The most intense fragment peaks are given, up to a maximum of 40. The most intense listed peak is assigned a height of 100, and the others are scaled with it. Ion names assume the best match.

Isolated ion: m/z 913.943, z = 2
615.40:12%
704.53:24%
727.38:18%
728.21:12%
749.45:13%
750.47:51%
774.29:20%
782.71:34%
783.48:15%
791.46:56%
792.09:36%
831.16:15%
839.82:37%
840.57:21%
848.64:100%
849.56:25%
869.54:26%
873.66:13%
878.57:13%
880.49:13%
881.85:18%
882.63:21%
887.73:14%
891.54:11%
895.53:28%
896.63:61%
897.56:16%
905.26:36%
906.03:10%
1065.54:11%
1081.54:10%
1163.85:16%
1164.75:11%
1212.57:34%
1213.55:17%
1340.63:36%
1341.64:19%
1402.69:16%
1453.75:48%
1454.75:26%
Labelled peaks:
615.40 y5
1402.69 y13
1081.54 b11
1212.57 b12 +M
1340.63 b13 +Q
1453.75 b14 +L
727.38 b14++
791.46 b15++ +Q
848.64 b16++ +N
905.26 precursor-H2O++
1213.55 b12 iso1
1341.64 b13 iso1
1454.75 b14 iso1
Candidates:
* SSLHPM[Oxidation]GGLNAMQLQNL - 0.95
* SSLHPMGGLNAM[Oxidation]QLQNL - 0.05
Mods: oxidation on M6
Calculated monoisotopic mass: 1825.8815 Da
Intensity explained: 42%
Protein match: CUGBP Elav-like family member 1 (CELF1, Q92879)
Location: 248-264
Species: Homo sapiens
Observed mass: 1825.871 Da

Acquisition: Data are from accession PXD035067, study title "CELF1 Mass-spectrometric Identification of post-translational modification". Biological source: Homo sapiens. Experimental condition: strain: MCF-10A; material: cells, GFP-CELF1 immunoprecipitate gel band; genotype: overexpression of GFP-tagged wild-type CELF1; extract: chymotrypsin digest. Peptides were generated by digestion with chymotrypsin. The instrument was Orbitrap Fusion Lumos, and the fragmentation method was CID. Expect fragment mass errors of up to 0.5 m/z.